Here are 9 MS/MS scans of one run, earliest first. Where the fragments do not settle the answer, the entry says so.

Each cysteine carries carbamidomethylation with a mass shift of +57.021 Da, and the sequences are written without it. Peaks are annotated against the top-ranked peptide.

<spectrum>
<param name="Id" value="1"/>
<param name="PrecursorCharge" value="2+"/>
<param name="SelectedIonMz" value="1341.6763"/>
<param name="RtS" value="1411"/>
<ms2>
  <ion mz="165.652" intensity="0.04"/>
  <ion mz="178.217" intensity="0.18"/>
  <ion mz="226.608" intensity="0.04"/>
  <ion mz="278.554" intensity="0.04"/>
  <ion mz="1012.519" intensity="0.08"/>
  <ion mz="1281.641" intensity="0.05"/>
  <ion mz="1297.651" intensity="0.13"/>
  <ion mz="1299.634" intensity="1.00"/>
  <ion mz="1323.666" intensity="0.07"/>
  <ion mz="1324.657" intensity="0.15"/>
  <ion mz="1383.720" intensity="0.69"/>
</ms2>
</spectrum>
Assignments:
  1297.65 y23-NH3++
  1299.63 b12
  1383.72 y12
Candidates, best first:
1. AALDDQDKVQSQLSMAEAVLREHK (60%)

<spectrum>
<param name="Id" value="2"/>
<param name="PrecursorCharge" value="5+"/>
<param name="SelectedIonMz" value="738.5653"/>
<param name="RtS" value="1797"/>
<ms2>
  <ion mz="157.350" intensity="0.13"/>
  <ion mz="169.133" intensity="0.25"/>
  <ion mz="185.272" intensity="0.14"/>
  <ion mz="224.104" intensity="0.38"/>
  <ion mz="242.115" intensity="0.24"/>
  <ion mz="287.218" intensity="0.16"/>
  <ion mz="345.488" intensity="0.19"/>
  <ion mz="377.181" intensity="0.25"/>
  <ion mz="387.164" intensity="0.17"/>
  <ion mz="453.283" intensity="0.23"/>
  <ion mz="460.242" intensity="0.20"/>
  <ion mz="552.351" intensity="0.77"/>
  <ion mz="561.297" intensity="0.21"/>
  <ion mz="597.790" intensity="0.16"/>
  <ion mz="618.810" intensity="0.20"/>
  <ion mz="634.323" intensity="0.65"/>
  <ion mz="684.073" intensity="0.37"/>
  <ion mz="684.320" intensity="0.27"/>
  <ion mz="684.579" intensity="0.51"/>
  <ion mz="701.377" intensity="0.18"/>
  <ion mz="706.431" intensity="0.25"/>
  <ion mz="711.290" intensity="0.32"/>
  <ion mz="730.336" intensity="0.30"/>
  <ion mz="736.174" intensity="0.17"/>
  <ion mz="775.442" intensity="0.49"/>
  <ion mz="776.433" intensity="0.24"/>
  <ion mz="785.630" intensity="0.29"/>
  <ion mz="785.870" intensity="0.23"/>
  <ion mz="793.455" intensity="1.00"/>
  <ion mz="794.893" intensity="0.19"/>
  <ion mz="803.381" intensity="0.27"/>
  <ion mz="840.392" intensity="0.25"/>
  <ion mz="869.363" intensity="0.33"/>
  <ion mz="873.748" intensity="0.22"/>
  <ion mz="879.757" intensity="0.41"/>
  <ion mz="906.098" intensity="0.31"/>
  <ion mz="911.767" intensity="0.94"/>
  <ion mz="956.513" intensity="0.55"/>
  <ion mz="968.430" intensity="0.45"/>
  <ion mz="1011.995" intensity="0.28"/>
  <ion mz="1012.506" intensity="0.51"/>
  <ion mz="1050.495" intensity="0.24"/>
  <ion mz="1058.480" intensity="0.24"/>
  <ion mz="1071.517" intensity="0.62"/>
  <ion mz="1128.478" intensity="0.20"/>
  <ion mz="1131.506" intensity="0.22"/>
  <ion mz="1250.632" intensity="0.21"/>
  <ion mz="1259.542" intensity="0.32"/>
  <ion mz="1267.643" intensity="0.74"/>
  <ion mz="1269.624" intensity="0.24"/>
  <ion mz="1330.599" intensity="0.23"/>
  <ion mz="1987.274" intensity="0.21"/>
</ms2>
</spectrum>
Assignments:
  224.10 int(PGS-H2O)
  242.12 int(PGS)
  453.28 b4
  552.35 b5
  634.32 y12++
  706.43 b7
  711.29 int(PTQSCH)
  775.44 b8-H2O
  776.43 b8-NH3
  793.46 b8
  794.89 y15++
  911.77 y25+++
  956.51 b9
  1071.52 y10
  1267.64 y12
Candidates, best first:
1. KLNPVPGSYPTQSCHPHLSPSHPVSQTQHASGQK (90%)

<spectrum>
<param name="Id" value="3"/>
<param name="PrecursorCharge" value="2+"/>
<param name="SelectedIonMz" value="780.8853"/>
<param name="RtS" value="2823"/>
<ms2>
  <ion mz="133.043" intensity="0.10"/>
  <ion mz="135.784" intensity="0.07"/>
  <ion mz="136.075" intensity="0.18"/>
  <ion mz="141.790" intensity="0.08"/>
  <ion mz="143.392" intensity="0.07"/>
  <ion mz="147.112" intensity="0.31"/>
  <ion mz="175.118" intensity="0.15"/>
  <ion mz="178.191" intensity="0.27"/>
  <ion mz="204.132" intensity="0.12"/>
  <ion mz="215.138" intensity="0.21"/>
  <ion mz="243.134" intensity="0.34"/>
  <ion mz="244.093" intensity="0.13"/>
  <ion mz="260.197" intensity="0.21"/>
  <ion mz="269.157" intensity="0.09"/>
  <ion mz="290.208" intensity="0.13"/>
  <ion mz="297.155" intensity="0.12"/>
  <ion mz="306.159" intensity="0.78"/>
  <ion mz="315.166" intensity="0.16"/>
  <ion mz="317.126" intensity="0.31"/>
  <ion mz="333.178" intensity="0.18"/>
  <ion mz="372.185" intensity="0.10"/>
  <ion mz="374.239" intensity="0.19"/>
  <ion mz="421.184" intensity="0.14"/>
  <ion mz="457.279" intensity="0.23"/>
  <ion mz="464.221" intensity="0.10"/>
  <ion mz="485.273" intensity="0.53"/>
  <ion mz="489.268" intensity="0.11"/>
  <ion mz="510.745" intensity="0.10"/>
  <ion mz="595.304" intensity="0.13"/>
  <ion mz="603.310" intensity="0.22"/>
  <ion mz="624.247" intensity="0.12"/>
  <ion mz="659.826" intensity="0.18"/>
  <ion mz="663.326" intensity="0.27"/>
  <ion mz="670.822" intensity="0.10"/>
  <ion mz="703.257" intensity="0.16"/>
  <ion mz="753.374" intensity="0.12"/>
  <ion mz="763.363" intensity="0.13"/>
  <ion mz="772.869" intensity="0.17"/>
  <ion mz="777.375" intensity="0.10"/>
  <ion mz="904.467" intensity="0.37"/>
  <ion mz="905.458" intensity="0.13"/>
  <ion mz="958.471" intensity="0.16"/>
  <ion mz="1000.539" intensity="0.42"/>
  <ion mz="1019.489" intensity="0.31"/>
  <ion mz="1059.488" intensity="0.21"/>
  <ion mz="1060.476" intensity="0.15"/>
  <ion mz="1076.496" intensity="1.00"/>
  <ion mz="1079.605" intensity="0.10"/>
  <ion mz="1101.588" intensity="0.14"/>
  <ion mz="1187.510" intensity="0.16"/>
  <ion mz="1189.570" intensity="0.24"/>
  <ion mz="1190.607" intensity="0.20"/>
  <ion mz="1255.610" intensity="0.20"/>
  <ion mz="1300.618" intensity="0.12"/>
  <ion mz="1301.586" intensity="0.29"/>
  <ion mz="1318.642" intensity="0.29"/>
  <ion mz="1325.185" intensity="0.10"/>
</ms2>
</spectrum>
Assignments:
  175.12 y1
  215.14 a2
  243.13 b2
  306.16 y2
  421.18 y3
  595.30 y10++
  659.83 y11++
  663.33 y5
  904.47 y7
  1019.49 y8
  1255.61 b11
  1300.62 y11-H2O
  1318.64 y11
Candidates, best first:
1. IEEGLDQINKDMR (99%)

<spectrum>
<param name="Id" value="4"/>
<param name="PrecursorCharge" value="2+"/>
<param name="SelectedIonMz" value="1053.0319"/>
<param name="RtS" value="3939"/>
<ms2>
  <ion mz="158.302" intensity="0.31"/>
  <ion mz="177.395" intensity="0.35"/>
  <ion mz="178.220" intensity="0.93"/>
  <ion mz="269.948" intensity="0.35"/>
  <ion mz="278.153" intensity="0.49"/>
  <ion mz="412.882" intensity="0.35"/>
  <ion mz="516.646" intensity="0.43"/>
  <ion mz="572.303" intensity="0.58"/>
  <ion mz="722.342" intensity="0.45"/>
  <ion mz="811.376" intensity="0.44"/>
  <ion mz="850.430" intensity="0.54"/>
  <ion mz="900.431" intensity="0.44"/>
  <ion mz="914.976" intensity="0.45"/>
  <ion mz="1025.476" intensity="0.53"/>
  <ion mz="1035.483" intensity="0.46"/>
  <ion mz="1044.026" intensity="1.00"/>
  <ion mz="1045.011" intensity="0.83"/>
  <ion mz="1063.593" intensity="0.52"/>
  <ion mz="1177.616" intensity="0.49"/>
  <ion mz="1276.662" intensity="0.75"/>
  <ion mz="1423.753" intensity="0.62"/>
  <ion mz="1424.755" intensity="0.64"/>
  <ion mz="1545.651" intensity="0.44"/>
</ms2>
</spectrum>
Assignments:
  278.15 y2
  722.34 y6
  811.38 b7-H2O
  850.43 y7
  1025.48 b9-H2O
  1044.03 precursor-H2O++
  1177.62 y10
  1276.66 y11
  1423.75 y12
  1424.76 y12 isotope
Candidates, best first:
1. EKTDAHFVDVIKEDSLMK (90%)

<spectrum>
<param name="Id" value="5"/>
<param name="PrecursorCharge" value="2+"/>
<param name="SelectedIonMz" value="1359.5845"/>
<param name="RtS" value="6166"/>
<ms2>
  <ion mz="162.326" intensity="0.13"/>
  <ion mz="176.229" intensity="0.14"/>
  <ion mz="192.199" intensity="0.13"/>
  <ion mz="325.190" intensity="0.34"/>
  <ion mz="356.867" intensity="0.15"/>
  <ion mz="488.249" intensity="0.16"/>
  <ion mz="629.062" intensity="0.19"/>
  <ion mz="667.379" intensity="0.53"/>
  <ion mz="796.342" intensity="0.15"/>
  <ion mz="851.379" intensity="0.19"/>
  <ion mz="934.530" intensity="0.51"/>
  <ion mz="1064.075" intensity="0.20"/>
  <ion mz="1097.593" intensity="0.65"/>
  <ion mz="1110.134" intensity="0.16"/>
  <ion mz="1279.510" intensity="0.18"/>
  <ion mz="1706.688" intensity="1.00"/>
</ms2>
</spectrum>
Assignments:
  488.25 int(YPNL)
  851.38 y6
  1279.51 y10
  1706.69 y14
Candidates, best first:
1. YTPYPNLYPDQSPSEDWTMEER (60%)

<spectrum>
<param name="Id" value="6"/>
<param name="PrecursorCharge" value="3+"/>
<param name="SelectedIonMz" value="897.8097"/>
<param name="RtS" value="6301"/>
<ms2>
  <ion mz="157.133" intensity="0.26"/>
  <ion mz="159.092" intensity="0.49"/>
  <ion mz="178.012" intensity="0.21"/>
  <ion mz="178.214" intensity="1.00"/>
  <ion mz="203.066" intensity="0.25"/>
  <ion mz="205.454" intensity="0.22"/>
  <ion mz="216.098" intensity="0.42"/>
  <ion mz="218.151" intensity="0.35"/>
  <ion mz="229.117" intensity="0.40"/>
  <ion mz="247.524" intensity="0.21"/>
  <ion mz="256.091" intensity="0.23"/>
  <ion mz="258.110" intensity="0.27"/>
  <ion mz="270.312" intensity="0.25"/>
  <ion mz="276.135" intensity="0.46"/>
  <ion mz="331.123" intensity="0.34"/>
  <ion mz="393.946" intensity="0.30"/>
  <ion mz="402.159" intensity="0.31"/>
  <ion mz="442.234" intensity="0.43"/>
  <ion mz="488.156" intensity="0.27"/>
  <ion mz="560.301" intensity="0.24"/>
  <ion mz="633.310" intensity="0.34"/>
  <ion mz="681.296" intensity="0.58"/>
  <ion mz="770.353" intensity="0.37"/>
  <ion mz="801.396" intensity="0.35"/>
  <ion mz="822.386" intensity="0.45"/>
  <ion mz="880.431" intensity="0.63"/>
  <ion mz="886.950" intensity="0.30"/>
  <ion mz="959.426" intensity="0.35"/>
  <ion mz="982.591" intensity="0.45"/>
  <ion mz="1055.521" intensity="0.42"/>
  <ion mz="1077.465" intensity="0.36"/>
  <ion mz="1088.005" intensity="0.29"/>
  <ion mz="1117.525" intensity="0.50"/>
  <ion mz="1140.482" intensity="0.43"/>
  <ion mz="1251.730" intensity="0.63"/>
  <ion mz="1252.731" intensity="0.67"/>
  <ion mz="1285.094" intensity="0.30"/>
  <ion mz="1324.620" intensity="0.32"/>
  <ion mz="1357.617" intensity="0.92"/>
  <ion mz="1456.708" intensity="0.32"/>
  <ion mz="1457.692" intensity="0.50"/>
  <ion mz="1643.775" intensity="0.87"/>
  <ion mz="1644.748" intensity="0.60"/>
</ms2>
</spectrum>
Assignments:
  258.11 b2
  959.43 b9
  982.59 y10
  1251.73 y13
  1252.73 y13 isotope
  1324.62 b13-NH3
Candidates, best first:
1. QETAQISSNPPTSVPTAPALSSVIAPK (60%)

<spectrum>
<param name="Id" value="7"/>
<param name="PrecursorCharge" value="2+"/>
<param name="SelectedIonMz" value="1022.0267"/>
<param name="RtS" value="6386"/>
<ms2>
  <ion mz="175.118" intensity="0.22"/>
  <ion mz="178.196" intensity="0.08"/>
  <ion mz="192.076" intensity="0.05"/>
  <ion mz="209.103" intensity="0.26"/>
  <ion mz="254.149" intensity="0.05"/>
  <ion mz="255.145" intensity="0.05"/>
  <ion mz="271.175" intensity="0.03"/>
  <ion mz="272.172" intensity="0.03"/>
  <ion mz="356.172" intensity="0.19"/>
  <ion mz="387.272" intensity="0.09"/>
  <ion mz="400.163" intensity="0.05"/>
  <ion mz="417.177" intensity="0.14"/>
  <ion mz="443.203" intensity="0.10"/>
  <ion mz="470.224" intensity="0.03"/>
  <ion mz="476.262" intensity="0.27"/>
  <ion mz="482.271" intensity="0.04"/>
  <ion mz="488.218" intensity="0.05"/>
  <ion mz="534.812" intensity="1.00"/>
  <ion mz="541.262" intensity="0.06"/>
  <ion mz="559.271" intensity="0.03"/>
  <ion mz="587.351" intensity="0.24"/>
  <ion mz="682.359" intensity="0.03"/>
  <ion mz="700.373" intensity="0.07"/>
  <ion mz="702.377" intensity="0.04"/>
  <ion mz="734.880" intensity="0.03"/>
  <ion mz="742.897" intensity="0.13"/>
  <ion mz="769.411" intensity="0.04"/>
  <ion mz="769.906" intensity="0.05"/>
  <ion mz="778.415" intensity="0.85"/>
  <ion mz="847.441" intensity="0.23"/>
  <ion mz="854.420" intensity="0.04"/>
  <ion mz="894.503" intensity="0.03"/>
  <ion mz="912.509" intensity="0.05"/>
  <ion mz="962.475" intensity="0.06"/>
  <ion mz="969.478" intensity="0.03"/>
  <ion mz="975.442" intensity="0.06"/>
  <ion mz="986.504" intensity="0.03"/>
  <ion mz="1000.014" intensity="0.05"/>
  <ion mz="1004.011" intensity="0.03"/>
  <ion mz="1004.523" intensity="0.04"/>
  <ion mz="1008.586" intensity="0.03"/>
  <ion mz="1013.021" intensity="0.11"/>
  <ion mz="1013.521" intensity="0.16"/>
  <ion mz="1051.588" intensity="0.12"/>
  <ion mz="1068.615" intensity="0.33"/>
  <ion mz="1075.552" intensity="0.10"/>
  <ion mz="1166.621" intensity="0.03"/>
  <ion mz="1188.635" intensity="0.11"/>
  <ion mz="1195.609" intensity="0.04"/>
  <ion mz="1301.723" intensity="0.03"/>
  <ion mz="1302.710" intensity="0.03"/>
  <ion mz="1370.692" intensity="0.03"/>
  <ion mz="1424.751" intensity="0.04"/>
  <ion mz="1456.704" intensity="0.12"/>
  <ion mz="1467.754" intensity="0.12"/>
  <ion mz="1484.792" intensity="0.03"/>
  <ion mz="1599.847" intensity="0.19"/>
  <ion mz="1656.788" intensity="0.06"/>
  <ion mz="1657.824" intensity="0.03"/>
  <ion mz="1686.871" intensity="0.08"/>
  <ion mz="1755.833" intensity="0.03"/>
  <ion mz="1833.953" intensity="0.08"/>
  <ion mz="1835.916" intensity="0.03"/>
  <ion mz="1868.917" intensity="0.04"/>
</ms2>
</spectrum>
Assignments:
  175.12 y1
  254.15 b3-H2O
  271.18 y2-NH3
  387.27 y3
  417.18 int(PGFD)
  470.22 b5-H2O
  482.27 int(DPLR)
  534.81 y9++
  541.26 b6-H2O
  559.27 b6
  587.35 y5
  702.38 y6
  742.90 y13++
  769.41 y14-H2O++
  769.91 y14-NH3++
  778.42 y14++
  975.44 b10
  1013.02 precursor-H2O++
  1013.52 precursor-NH3++
  1051.59 y9-NH3
  1068.62 y9
  1166.62 y10-NH3
  1456.70 b14
  1467.75 y13-NH3
  1484.79 y13
  1656.79 b16
Candidates, best first:
1. GTITDAPGFDPLRDAEVLR (90%)

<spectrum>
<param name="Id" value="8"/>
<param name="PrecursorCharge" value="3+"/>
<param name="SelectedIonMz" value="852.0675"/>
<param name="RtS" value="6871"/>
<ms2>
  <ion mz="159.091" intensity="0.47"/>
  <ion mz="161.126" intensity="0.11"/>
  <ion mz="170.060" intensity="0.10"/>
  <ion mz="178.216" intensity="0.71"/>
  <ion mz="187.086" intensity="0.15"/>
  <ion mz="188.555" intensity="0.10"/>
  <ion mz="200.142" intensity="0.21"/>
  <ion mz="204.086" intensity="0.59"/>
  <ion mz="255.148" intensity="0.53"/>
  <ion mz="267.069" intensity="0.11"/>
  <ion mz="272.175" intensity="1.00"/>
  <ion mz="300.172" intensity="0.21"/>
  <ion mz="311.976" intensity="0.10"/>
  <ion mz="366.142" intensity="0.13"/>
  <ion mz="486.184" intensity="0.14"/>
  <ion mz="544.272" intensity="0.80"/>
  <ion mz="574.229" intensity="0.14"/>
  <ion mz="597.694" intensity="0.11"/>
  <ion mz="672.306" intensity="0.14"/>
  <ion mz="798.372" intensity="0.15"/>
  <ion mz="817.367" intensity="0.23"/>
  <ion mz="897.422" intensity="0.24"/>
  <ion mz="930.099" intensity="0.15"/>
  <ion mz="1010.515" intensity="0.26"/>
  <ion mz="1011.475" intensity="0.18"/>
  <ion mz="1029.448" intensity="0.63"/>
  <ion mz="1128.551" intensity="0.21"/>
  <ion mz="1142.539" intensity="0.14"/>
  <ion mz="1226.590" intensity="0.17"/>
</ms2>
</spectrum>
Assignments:
  159.09 imm W
  272.18 a2
  300.17 b2
  486.18 int(PDGTD)
  544.27 y5
  817.37 y8
  897.42 y17-NH3++
  1011.48 y19-NH3++
  1029.45 y10
  1142.54 y11
Candidates, best first:
1. WLSEPMFVDAHVIPDGTDPNDAK (60%)

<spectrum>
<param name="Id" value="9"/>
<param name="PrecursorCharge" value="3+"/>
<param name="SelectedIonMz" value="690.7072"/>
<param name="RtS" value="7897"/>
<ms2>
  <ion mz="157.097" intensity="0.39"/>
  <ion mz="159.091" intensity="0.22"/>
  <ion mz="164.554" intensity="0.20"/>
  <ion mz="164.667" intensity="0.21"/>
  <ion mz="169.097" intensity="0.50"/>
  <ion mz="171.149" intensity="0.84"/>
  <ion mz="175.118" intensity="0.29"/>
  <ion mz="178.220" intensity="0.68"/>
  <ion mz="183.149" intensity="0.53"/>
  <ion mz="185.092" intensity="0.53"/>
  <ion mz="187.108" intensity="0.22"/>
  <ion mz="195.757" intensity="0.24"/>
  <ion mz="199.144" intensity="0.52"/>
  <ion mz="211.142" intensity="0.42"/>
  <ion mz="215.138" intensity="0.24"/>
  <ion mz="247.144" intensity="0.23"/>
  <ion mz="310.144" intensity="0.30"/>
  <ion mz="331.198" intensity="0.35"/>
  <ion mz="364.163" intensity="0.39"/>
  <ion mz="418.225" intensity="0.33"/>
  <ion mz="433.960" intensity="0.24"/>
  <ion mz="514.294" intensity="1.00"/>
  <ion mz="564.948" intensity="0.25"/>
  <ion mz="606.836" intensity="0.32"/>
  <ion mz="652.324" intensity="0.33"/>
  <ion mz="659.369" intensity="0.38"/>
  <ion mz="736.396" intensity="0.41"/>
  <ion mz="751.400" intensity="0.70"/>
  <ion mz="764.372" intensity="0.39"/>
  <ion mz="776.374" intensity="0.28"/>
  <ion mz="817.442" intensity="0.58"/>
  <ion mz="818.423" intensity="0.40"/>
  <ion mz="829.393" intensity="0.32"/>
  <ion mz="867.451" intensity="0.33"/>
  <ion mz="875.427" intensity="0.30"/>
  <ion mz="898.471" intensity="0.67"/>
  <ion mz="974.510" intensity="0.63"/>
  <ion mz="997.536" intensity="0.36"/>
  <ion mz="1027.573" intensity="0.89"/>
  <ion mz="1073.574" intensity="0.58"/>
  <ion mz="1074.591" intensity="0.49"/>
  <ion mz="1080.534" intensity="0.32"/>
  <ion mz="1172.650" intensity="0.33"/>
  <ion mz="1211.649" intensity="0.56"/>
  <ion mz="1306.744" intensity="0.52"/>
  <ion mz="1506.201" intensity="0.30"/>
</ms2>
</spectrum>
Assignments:
  171.15 a2
  199.14 b2
  364.16 int(PHE)
  652.32 y5
  751.40 y6
  764.37 b7
  898.47 y7
  974.51 b9
  997.54 y8
  1073.57 b10
  1172.65 b11
  1306.74 y11
Candidates, best first:
1. VVMAPHEPLVVFVDNYIK (90%)

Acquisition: The sample under study is from Homo sapiens. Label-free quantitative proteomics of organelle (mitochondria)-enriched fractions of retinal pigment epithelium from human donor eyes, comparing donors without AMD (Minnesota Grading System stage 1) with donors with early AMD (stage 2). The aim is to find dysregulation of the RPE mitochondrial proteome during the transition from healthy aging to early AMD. The sample: material: retinal pigment epithelium, organelle-enriched fraction; clinical group: early AMD (Minnesota Grading System stage 2). The digesting enzyme was trypsin. Acquired on Orbitrap Fusion Lumos.